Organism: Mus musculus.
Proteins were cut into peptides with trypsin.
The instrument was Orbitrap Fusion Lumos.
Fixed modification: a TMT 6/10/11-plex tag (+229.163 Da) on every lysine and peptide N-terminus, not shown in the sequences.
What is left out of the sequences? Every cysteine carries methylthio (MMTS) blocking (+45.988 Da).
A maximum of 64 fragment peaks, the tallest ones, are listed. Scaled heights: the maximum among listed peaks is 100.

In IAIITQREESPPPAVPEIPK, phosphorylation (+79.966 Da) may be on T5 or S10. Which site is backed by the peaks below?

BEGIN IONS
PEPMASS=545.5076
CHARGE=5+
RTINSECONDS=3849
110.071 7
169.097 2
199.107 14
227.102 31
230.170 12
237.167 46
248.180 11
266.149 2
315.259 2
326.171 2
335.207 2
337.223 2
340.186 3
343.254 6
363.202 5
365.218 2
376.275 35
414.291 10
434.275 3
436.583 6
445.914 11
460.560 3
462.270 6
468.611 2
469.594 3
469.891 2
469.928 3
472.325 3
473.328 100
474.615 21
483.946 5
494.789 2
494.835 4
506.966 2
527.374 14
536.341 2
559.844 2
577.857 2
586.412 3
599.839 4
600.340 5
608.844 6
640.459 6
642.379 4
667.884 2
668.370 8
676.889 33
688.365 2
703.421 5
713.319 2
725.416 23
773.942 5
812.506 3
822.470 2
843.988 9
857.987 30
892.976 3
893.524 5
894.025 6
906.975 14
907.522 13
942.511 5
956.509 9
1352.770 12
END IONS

The modified site is S10, giving IAIITQREES[+79.9663]PPPAVPEIPK. Fits S10, not T5: b8^2+ at 577.857 and b9^2+ at 642.379.

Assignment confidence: 99%
Fragment matches: 169.097 [PA internal]; 199.107 [PE-28 internal]; 227.102 [PE internal]; 230.170 [tag ion]; 237.167 [y2^2+]; 266.149 [PPA internal]; 315.259 [a1]; 326.171 [VPE internal]; 340.186 [PEI internal]; 343.254 [b1]; 363.202 [PPPA internal]; 365.218 [PPAV internal]; 376.275 [y1]; 414.291 [b2]; 462.270 [PPPAV internal]; 473.328 [y2]; 527.374 [b3]; 577.857 [b8^2+]; 586.412 [y3]; 640.459 [b4]; 642.379 [b9^2+]; 676.889 [b10-98^2+]; 725.416 [b11-98^2+]; 773.942 [b12-98^2+]; 812.506 [y5]; 822.470 [b13-98^2+]; 857.987 [b14-98^2+]; 906.975 [b14^2+]; 907.522 [b15-98^2+]; 956.509 [b15^2+]; 1352.770 [b10-98]